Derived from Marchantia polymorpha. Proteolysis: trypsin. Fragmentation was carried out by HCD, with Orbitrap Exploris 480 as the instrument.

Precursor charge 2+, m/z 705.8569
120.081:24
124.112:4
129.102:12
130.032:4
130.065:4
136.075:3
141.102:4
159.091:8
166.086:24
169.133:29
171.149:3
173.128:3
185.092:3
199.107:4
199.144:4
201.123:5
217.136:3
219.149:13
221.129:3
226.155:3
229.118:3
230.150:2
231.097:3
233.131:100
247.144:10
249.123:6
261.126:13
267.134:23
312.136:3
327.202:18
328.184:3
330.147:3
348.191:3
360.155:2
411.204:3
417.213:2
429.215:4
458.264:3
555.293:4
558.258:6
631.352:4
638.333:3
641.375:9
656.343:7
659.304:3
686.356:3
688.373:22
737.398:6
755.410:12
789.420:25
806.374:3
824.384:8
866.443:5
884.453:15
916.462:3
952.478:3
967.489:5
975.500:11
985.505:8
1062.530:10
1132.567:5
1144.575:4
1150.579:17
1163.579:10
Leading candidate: M[+15.9949]IPTKPMTVETF
Probability: 0.90
Alternatives: none in contention
Elemental formula: C63H103N13O19S2; Measured neutral mass: 1409.699 Da; Order not fixed by the main ion series: M1-I2, P3-T4, P6-T8, V9-E10
Interpreted peaks: {"166.086": "y1 +F", "267.134": "y2 +T", "824.384": "y7", "952.478": "y8 +K", "1150.579": "y10 +PT", "261.126": "b2 +M[+15.9949]I", "916.462": "b8", "1144.575": "b10 +VE", "249.123": "y2-H2O", "806.374": "y7-H2O", "1132.567": "y10-H2O", "233.131": "a2", "173.128": "TV-CO internal", "199.107": "PT internal", "201.123": "TV internal", "226.155": "KP internal", "229.118": "VE internal", "230.150": "TK internal", "231.097": "ET internal", "312.136": "PMT-H2O internal", "327.202": "PTK internal", "330.147": "PMT internal", "429.215": "PMTV internal", "555.293": "PTKPM internal", "558.258": "PMTVE internal", "656.343": "PTKPMT internal", "659.304": "PMTVET internal", "120.081": "imm(F)"}